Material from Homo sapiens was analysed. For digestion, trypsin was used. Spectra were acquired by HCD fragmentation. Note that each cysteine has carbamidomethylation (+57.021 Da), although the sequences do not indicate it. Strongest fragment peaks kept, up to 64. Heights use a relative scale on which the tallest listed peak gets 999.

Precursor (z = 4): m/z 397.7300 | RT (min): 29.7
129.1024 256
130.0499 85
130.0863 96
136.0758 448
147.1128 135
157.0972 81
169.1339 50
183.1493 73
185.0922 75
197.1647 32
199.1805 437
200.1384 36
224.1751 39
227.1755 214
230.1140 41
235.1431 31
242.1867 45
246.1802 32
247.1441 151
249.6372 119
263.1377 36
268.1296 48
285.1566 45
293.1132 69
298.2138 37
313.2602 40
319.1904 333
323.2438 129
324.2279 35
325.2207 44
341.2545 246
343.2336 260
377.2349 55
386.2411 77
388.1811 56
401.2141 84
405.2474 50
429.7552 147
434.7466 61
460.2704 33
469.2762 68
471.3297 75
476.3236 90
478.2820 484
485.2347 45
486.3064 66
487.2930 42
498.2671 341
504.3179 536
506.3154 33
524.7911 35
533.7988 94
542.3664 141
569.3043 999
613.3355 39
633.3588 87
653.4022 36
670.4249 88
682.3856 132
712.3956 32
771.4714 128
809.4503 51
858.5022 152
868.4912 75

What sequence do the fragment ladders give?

The uncharged mass of the precursor at m/z 397.7300 (4+) is 1586.891 Da.

Reading from the C-terminal end, the y series starts at water plus a proton (19.018):
y1 147.1128: +128.0950 = K
y2 246.1802: +99.0674 = V
y3 343.2336: +97.0534 = P
y4 471.3297: +128.0961 = K
y5 542.3664: +71.0367 = A
y6 670.4249: +128.0585 = Q
y7 771.4714: +101.0465 = T
y8 858.5022: +87.0308 = S
From the final y ion to the full peptide (MH+): 729.40 = a gap, left open

b ladder, starting at 1.007 for a proton, read from the N-terminus:
b2 242.1867: +241.1794 = a mass that would fit K + L/I
b3 341.2545: +99.0678 = V
b4 504.3179: +163.0634 = Y
b5 633.3588: +129.0409 = E

Across the two ladders, b 633.3588 to the complement of y 858.5022: 97.04 = P

These singly charged ions give only part of the sequence: <241.1794>VYEPSTQAKPVK.

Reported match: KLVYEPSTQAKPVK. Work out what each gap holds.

241.1794: KL, 241.179 by calculation
Total: 1586.903 Da calculated, 1586.891 Da from the precursor.

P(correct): 0.90
Fragment assignments: 147.1128 [y1], 246.1802 [y2], 343.2336 [y3], 471.3297 [y4], 542.3664 [y5], 670.4249 [y6], 771.4714 [y7], 386.2411 [y7²⁺], 858.5022 [y8], 429.7552 [y8²⁺], 478.2820 [y9²⁺], 319.1904 [y9³⁺], 242.1867 [b2], 341.2545 [b3], 504.3179 [b4], 633.3588 [b5], 129.1024 [y1-H2O], 130.0863 [y1-NH3], 325.2207 [y3-H2O], 653.4022 [y6-NH3], 377.2349 [y7-H2O²⁺], 469.2762 [y9-H2O²⁺], 533.7988 [y10-H2O²⁺], 224.1751 [b2-H2O], 323.2438 [b3-H2O], 324.2279 [b3-NH3], 486.3064 [b4-H2O], 487.2930 [b4-NH3], 712.3956 [b6-H2O], 313.2602 [a3], 476.3236 [a4], 157.0972 [PS-CO internal], 185.0922 [PS internal], 200.1384 [AK internal], 230.1140 [TQ internal], 235.1431 [VY-CO internal], 263.1377 [VY internal], 293.1132 [YE internal], 388.1811 [STQA internal], 485.2347 [PSTQA internal], 136.0758 [imm(Y)]